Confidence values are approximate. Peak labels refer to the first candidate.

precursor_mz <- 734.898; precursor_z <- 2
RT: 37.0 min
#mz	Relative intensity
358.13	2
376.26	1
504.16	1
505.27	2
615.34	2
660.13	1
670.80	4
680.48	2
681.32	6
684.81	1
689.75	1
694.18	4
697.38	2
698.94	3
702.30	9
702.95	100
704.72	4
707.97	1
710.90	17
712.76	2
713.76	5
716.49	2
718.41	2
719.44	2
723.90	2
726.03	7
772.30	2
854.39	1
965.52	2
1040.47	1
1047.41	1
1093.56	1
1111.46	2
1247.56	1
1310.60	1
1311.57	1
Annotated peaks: {"y7": 1111.46, "p-H2O 2+": 726.03}
Candidate: (+229.16)-QAWTTM(+15.99)EK(+229.16)
Confidence in the match: 90%
Mods: a TMT 6/10/11-plex tag on the N-terminus, oxidation on M6 and a TMT 6/10/11-plex tag on K8
Calculated mass: 1467.7797 Da
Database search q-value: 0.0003
Order taken from the database: A2-K8

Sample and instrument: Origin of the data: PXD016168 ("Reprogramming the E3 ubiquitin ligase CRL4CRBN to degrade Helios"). The sample derives from Homo sapiens. Experimental condition: run type: fraction series; strain: Jurkat; material: cells; health: T-cell acute lymphoblastic leukemia cell line; time: 4 hours; tmt channels: vehicle (DMSO) x3, ALV1 1 µM, ALV2 1 µM; fraction: 5. Peptides were generated by digestion with trypsin. Mass spectrometer: Orbitrap Fusion Lumos. Fragmentation method: CID. The fragment scans are low resolution (about ±0.5 m/z).